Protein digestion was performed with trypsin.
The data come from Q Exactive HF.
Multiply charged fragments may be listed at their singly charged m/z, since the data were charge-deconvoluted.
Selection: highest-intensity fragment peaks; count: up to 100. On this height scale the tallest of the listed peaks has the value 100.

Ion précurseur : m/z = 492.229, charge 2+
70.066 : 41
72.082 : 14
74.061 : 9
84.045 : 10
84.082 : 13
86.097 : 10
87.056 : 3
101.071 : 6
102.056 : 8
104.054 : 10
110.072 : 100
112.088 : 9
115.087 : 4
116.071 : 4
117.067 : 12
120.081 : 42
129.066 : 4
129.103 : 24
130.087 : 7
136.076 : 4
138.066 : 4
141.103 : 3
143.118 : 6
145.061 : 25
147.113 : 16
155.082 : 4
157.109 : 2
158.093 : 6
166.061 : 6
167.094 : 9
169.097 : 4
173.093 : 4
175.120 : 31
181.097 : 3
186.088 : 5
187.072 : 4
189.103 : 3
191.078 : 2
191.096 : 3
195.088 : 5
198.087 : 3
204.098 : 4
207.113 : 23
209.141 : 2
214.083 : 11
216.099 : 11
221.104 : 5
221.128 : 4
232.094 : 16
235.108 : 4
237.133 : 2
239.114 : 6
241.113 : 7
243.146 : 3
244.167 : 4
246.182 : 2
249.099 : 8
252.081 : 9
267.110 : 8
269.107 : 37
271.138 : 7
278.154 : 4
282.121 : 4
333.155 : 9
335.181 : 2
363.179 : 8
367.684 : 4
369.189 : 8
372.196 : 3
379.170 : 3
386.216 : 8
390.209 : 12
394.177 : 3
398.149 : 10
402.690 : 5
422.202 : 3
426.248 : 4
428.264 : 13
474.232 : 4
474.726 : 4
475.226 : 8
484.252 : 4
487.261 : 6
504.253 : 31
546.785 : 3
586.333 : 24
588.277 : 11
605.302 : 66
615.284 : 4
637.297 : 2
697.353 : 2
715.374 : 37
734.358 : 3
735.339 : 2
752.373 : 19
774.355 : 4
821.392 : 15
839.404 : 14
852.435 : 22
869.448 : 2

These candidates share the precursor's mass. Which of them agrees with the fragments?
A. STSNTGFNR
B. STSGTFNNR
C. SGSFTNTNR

C
b and y ions with a match: 1 for A, 1 for B and 8 for C.

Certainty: 0.99
Annotation: y1 = 175.120; y3 = 390.209; y4 = 504.253; y5 = 605.302; y6 = 752.373; y7 = 839.404; b2 = 145.061; b3 = 232.094; y1-18 = 157.109; y1-17 = 158.093; y5-17 = 588.277; y6-18 = 734.358; y6-17 = 735.339; y6-18^2+ = 367.684; y7-18 = 821.392; b3-18 = 214.083; a2 = 117.067; a3 = 204.098; imm T = 74.061; imm N = 87.056; imm R-17 = 112.088; imm F = 120.081